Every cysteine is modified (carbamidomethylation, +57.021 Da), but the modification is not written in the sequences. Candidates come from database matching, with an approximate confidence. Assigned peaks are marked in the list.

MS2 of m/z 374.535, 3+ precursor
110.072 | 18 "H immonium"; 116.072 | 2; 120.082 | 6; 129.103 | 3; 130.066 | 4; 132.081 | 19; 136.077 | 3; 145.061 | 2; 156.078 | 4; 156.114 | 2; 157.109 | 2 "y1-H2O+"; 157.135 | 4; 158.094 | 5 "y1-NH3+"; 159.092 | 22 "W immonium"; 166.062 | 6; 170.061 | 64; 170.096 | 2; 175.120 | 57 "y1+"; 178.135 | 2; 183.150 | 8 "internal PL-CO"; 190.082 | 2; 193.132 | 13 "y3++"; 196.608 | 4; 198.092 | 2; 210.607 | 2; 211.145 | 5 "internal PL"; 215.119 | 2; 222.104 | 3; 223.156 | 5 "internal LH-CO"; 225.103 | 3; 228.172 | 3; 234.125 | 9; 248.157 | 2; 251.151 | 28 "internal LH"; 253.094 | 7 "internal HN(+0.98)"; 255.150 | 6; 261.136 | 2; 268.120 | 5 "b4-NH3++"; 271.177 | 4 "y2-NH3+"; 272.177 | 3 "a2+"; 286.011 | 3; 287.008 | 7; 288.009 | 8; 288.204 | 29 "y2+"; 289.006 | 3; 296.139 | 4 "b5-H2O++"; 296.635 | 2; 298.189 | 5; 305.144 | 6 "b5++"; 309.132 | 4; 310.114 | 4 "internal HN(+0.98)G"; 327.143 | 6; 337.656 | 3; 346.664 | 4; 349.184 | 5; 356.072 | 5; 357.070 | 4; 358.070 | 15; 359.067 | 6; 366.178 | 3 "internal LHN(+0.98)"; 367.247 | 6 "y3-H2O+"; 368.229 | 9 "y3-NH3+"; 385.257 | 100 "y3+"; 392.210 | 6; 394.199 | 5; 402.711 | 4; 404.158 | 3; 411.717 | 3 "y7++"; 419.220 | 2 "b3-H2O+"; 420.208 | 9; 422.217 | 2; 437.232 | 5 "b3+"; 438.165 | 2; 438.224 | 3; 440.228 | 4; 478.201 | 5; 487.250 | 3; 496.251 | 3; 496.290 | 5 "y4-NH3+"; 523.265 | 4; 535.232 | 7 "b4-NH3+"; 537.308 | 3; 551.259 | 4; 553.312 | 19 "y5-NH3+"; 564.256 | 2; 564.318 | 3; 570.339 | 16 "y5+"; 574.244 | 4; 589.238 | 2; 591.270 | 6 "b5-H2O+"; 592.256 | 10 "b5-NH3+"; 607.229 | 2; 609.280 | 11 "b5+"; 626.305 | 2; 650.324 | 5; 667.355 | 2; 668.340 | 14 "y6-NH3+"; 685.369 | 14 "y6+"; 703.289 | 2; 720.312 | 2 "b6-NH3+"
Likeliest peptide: WLHN(+0.98)GQPLR (prob. 99%)
Monoisotopic mass: 1120.5778 Da
Intensity explained: 58%
From protein: NT-3 growth factor receptor (NTRK3, Q16288)
Measured neutral mass: 1120.583 Da

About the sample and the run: Sampled organism(s): Homo sapiens. Fragmentation by HCD.